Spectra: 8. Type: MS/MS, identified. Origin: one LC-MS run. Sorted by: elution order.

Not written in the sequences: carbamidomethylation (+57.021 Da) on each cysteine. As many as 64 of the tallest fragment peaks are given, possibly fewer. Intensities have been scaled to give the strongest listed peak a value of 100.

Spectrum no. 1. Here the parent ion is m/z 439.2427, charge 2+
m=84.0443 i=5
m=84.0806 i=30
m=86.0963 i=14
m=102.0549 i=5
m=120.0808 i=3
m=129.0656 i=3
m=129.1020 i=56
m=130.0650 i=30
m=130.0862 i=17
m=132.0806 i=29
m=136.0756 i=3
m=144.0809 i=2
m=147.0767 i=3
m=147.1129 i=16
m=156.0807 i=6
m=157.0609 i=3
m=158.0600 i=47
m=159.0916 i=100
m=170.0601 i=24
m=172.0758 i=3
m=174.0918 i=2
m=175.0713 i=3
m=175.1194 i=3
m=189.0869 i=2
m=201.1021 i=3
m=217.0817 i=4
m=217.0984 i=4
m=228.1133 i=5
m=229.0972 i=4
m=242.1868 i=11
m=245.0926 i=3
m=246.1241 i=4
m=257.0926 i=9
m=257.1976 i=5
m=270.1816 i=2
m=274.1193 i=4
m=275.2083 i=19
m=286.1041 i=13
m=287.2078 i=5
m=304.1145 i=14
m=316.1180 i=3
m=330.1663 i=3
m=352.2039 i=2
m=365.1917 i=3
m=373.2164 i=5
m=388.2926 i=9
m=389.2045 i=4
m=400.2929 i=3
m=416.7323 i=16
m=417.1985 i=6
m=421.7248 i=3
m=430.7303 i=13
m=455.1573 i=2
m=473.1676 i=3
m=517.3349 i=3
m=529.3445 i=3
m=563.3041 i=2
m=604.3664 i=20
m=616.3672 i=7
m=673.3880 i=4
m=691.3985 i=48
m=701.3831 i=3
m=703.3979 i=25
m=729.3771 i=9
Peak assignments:
imm(E-H2O) 84.0443
imm(K-NH3) 84.0806
imm(L/I) 86.0963
imm(E) 102.0549
y1-H2O+ 129.1020
y1-NH3+ 130.0862
y1+ 147.1129
imm(W) 159.0916
a2+ 246.1241
y2-H2O+ 257.1976
b2+ 274.1193
y2+ 275.2083
int(SSE-H2O) 286.1041
int(SSE) 304.1145
int(SEI) 330.1663
y3+ 388.2926
int(SSEI) 417.1985
precursor-NH3++ 430.7303
y4+ 517.3349
y5+ 604.3664
y6-H2O+ 673.3880
y6+ 691.3985
ID: WSSEIKK
Assignment confidence: 0.99
Measured neutral mass: 876.471 Da

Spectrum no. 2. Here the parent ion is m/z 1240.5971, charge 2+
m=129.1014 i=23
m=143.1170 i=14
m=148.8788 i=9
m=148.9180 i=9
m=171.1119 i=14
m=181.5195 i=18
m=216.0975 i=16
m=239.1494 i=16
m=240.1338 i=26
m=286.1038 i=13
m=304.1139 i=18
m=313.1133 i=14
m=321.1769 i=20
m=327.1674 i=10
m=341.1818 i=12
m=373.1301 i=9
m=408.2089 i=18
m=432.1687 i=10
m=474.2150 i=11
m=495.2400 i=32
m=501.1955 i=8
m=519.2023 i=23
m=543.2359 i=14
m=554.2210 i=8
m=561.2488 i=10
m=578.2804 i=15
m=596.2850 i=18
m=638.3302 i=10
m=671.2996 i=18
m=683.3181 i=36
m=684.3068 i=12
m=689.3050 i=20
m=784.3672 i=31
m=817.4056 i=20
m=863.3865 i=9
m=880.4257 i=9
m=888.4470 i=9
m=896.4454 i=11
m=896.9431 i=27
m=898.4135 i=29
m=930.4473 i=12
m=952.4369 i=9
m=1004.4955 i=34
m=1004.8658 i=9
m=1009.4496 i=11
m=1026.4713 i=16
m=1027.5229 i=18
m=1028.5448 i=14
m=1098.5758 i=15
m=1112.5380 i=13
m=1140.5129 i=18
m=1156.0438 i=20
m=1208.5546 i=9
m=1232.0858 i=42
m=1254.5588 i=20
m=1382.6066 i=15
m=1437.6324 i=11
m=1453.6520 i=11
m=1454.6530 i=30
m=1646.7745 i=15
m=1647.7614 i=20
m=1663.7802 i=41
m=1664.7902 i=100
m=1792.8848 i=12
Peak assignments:
y1-H2O+ 129.1014
a2+ 143.1170
b2+ 171.1119
int(SQ) 216.0975
b3-H2O+ 240.1338
int(STD-H2O) 286.1038
int(STD) 304.1139
y3+ 321.1769
b4-H2O+ 341.1818
y4+ 408.2089
int(TDSQ) 432.1687
b5+ 474.2150
y5+ 495.2400
b6-H2O+ 543.2359
b6+ 561.2488
y6-H2O+ 578.2804
y6+ 596.2850
b7-H2O+ 671.2996
y7+ 683.3181
b7+ 689.3050
y8+ 784.3672
b8+ 817.4056
y17++ 896.4454
y9+ 898.4135
y10-NH3+ 1009.4496
y10+ 1026.4713
b10+ 1027.5229
b11+ 1098.5758
y11+ 1140.5129
precursor-NH3++ 1232.0858
y12+ 1254.5588
y13+ 1382.6066
y14+ 1453.6520
y16-NH3+ 1646.7745
y16+ 1663.7802
ID: AVSTDSQKPLAQNNQNTSTSSSSK
Assignment confidence: 0.99
Measured neutral mass: 2479.180 Da

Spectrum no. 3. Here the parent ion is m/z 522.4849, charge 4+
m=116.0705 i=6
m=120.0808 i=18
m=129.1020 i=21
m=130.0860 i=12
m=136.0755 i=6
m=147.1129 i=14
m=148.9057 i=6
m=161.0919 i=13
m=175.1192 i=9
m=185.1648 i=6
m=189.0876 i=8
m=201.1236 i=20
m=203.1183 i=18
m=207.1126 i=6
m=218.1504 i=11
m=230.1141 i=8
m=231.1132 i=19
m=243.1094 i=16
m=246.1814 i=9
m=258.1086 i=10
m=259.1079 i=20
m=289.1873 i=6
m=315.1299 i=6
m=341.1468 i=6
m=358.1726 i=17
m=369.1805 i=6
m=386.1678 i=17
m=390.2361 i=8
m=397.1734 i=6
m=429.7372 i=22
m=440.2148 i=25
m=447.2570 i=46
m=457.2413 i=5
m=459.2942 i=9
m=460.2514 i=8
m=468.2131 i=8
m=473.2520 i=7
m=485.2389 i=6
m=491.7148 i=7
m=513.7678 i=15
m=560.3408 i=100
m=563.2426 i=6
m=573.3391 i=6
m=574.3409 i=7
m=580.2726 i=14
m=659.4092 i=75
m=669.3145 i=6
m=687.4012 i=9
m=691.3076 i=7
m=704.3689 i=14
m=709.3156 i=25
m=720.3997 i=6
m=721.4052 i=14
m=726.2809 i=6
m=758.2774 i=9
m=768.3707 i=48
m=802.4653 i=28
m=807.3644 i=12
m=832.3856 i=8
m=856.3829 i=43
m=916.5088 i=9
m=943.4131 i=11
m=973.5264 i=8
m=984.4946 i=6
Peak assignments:
y1-H2O+ 129.1020
y1-NH3+ 130.0860
y1+ 147.1129
y2+ 246.1814
b4-CH4SO+ 397.1734
y4+ 459.2942
y6+ 687.4012
b14++ 758.2774
ID: TPDM(ox)SAM(ox)HHDSSADLNVVK
Assignment confidence: 0.90
Measured neutral mass: 2085.910 Da

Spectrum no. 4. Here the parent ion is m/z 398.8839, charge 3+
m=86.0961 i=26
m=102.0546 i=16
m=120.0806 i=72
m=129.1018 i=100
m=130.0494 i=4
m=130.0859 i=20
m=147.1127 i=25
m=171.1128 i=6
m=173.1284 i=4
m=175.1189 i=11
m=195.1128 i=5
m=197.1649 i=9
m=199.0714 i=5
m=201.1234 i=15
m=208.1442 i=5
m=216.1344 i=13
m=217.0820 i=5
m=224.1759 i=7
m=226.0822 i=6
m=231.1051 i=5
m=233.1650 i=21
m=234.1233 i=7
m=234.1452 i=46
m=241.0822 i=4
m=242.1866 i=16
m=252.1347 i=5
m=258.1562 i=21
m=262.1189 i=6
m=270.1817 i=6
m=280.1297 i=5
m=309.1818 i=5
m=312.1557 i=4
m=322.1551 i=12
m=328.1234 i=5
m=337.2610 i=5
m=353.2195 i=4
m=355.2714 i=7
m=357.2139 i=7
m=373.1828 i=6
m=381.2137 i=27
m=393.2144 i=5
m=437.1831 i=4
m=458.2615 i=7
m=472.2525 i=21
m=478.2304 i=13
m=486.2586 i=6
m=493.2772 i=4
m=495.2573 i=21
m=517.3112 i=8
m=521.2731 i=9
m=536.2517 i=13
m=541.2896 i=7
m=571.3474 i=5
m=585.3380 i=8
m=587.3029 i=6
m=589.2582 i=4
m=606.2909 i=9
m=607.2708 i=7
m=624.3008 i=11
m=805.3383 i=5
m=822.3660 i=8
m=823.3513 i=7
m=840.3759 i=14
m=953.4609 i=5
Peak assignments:
imm(L/I) 86.0961
imm(E) 102.0546
imm(F) 120.0806
y1-H2O+ 129.1018
y1-NH3+ 130.0859
y1+ 147.1127
int(LS-CO) 173.1284
int(SE-H2O) 199.0714
int(LS) 201.1234
y2-H2O+ 216.1344
int(SE) 217.0820
b2-H2O+ 224.1759
int(NF-CO) 234.1233
y2+ 234.1452
b2+ 242.1866
int(NF) 262.1189
b3-H2O+ 337.2610
b3+ 355.2714
y3+ 381.2137
int(KLSE) 458.2615
b8-H2O++ 472.2525
y4-NH3+ 478.2304
y4+ 495.2573
b5+ 571.3474
y5-H2O+ 606.2909
y5-NH3+ 607.2708
y5+ 624.3008
y7-H2O+ 822.3660
y7-NH3+ 823.3513
y7+ 840.3759
y8+ 953.4609
ID: LKLSEENFSK
Assignment confidence: 0.99
Measured neutral mass: 1193.630 Da

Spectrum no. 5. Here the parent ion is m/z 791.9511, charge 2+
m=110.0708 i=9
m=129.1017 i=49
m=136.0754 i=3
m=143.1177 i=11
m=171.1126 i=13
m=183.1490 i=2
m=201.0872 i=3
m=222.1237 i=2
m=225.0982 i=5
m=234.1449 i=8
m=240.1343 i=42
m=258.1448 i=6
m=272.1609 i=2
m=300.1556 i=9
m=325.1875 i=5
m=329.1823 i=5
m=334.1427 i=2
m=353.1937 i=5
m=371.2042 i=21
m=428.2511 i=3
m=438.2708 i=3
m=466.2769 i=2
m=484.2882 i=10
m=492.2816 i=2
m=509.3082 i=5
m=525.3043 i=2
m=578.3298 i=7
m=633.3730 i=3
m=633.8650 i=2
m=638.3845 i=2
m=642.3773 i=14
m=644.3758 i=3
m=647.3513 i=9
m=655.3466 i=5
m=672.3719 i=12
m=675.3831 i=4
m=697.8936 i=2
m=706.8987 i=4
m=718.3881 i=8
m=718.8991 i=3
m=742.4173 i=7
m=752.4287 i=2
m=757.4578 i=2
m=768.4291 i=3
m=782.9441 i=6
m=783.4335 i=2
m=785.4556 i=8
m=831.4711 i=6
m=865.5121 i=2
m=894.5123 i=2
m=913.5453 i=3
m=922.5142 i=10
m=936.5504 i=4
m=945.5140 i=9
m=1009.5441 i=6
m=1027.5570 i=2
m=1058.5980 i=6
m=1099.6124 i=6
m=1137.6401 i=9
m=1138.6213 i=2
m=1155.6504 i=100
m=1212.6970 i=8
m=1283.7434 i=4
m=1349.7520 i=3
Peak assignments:
imm(H) 110.0708
y1-H2O+ 129.1017
imm(Y) 136.0754
a2+ 143.1177
b2+ 171.1126
int(AE) 201.0872
int(HS) 225.0982
y2+ 234.1449
int(EK-H2O) 240.1343
int(EK) 258.1448
a3+ 272.1609
b3+ 300.1556
int(PLN) 325.1875
int(AEK) 329.1823
y3-H2O+ 353.1937
y3+ 371.2042
b4+ 428.2511
int(PLNL) 438.2708
y4-H2O+ 466.2769
y4+ 484.2882
int(PLNLA) 509.3082
b5+ 525.3043
y10++ 578.3298
y11-H2O++ 633.3730
y11-NH3++ 633.8650
b6+ 638.3845
y11++ 642.3773
y5+ 647.3513
int(PLNLAY) 672.3719
b12++ 675.3831
y12-H2O++ 697.8936
y12++ 706.8987
y6+ 718.3881
b13++ 718.8991
y13++ 742.4173
b7+ 752.4287
precursor-H2O++ 782.9441
precursor-NH3++ 783.4335
y7+ 831.4711
b8+ 865.5121
b9+ 936.5504
y8+ 945.5140
y9+ 1058.5980
b10+ 1099.6124
y10-H2O+ 1137.6401
y10-NH3+ 1138.6213
y10+ 1155.6504
b11+ 1212.6970
y11+ 1283.7434
b12+ 1349.7520
ID: VAEKPLNLAYIHSK
Assignment confidence: 0.99
Measured neutral mass: 1581.888 Da

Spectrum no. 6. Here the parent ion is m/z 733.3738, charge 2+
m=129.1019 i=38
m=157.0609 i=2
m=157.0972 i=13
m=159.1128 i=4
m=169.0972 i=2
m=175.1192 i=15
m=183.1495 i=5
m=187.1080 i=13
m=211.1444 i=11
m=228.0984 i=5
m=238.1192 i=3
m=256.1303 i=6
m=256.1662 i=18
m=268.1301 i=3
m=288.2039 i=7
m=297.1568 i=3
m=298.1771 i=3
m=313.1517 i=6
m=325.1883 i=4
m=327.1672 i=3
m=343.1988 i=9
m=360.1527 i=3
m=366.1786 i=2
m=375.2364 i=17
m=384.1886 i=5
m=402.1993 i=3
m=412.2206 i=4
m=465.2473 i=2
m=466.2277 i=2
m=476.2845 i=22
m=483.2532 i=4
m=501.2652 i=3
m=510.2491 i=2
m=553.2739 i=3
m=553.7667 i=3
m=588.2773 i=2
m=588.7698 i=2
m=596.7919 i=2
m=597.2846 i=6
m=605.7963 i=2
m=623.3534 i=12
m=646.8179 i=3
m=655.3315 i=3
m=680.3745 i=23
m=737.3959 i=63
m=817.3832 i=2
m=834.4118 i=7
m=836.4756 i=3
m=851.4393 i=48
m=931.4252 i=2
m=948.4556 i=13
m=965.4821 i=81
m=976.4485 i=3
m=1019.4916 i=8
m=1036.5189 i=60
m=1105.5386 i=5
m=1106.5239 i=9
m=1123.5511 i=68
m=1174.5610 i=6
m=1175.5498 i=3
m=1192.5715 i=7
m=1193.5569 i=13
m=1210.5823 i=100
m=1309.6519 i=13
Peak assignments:
a2+ 129.1019
b2+ 157.0972
int(VS-CO) 159.1128
int(VS-H2O) 169.0972
y1+ 175.1192
int(VS) 187.1080
b3+ 256.1662
y2+ 288.2039
b4-H2O+ 325.1883
b4+ 343.1988
int(SSAN) 360.1527
y3+ 375.2364
b5-H2O+ 412.2206
y4+ 476.2845
b6+ 501.2652
y10-NH3++ 510.2491
y11-H2O++ 553.2739
y11-NH3++ 553.7667
y12-H2O++ 596.7919
y12-NH3++ 597.2846
y12++ 605.7963
y5+ 623.3534
y13-NH3++ 646.8179
y13++ 655.3315
y6+ 680.3745
y7+ 737.3959
y8-NH3+ 834.4118
y8+ 851.4393
y9-NH3+ 948.4556
y9+ 965.4821
y10-NH3+ 1019.4916
y10+ 1036.5189
y11-H2O+ 1105.5386
y11-NH3+ 1106.5239
y11+ 1123.5511
y12-H2O+ 1192.5715
y12-NH3+ 1193.5569
y12+ 1210.5823
y13+ 1309.6519
ID: GVVSSANNGGFTSIR
Assignment confidence: 0.99
Measured neutral mass: 1464.733 Da

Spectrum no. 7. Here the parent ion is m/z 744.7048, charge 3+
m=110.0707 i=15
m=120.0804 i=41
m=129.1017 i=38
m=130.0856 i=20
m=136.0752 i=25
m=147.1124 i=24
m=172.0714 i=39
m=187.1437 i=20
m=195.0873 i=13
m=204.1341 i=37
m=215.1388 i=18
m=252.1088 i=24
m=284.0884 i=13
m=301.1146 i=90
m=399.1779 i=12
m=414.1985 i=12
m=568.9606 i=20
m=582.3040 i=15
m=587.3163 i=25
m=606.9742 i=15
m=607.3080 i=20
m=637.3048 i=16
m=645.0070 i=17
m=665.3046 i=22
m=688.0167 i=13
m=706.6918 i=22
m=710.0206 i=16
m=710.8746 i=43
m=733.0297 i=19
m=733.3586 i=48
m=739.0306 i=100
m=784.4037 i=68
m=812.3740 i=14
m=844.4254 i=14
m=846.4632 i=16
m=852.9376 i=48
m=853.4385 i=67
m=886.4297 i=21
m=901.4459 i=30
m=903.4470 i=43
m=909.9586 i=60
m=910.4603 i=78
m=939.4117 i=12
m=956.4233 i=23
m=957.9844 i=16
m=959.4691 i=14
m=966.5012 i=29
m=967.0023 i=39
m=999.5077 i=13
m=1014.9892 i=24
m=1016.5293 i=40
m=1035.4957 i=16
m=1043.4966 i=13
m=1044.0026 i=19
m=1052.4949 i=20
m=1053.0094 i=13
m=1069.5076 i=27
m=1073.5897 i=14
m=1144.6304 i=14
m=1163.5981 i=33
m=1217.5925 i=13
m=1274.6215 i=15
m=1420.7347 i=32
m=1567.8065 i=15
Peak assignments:
imm(H) 110.0707
imm(F) 120.0804
y1-H2O+ 129.1017
y1-NH3+ 130.0856
y1+ 147.1124
b2+ 172.0714
y2+ 204.1341
int(NH) 252.1088
b3-NH3+ 284.0884
b3+ 301.1146
int(NHF) 399.1779
b4+ 414.1985
y10++ 582.3040
y6+ 587.3163
a6+ 637.3048
b6+ 665.3046
y19+++ 706.6918
y13++ 710.8746
precursor-NH3+++ 739.0306
y14++ 784.4037
b7+ 812.3740
y15-NH3++ 844.4254
y15++ 852.9376
y15++ M+1 853.4385
y8-NH3+ 886.4297
y16-NH3++ 901.4459
y8+ 903.4470
y16++ 909.9586
y16++ M+1 910.4603
b9+ 956.4233
y17-NH3++ 957.9844
y17++ 966.5012
y17++ M+1 967.0023
y9-NH3+ 999.5077
b18++ 1014.9892
y9+ 1016.5293
b19++ 1043.4966
b19++ M+1 1044.0026
b10+ 1069.5076
y10+ 1163.5981
y13+ 1420.7347
y14+ 1567.8065
ID: NGEINHFSGLFLCRPTGQGK
Assignment confidence: 0.99
Measured neutral mass: 2231.093 Da

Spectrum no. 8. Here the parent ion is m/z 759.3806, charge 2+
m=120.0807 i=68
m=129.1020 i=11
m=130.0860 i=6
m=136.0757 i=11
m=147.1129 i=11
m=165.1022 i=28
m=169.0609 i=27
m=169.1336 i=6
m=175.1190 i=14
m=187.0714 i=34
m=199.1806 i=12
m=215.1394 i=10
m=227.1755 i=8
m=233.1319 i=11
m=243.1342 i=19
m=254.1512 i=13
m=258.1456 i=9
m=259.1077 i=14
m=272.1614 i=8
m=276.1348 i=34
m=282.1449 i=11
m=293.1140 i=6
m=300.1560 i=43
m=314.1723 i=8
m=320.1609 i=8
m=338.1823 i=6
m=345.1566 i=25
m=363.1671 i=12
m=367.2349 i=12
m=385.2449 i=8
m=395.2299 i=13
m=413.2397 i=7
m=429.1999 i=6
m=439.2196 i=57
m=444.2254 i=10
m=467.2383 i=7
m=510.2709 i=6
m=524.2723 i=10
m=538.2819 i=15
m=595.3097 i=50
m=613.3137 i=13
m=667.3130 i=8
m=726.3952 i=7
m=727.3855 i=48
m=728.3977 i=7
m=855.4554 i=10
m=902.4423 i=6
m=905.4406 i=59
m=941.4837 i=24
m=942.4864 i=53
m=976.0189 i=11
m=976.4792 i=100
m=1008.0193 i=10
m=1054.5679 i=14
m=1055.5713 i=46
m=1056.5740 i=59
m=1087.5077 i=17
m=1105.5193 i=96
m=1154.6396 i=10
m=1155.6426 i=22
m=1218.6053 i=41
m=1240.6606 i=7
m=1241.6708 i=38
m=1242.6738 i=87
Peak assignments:
imm(F) 120.0807
y1-H2O+ 129.1020
y1-NH3+ 130.0860
imm(Y) 136.0757
y1+ 147.1129
b2-H2O+ 169.0609
b2+ 187.0714
int(LL-CO) 199.1806
int(LE-CO) 215.1394
int(LL) 227.1755
int(LE) 243.1342
y2-H2O+ 258.1456
a3+ 272.1614
b3-H2O+ 282.1449
int(YE) 293.1140
b3+ 300.1560
int(LEA) 314.1723
int(YGV) 320.1609
a4+ 385.2449
b4-H2O+ 395.2299
b4+ 413.2397
y3+ 439.2196
b5-H2O+ 524.2723
y4+ 538.2819
y5+ 595.3097
b6+ 613.3137
y7+ 905.4406
y8+ 976.4792
y9-H2O+ 1087.5077
y9+ 1105.5193
y10+ 1218.6053
ID: EGLLEAFYGVYEK
Assignment confidence: 0.99
Measured neutral mass: 1516.747 Da
Another precursor seems to contribute: FQSVISQLFQYR, charge 2, m/z 758.40; its peaks: y1+ 175.1190, b2+ 276.1348, y2+ 338.1823, b3+ 363.1671, y5+ 726.3952, y7+ 941.4837, y8+ 1054.5679, y10+ 1240.6606

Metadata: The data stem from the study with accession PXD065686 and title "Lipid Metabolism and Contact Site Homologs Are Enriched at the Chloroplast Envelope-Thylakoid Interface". This one is from Lathyrus oleraceus. The study asks how lipids move from the chloroplast envelope to the thylakoid membrane, testing for direct membrane contacts. Pea chloroplast membranes were split into inner envelope and thylakoid fractions and then separated on continuous sucrose gradients. Serial gradient fractions were profiled by proteomics to find proteins enriched in an intermediate-density membrane population. The sample: material: chloroplast membrane fraction; extract: sucrose gradient membrane fraction, in-gel tryptic digest. Digested with trypsin. Spectra from Orbitrap Eclipse.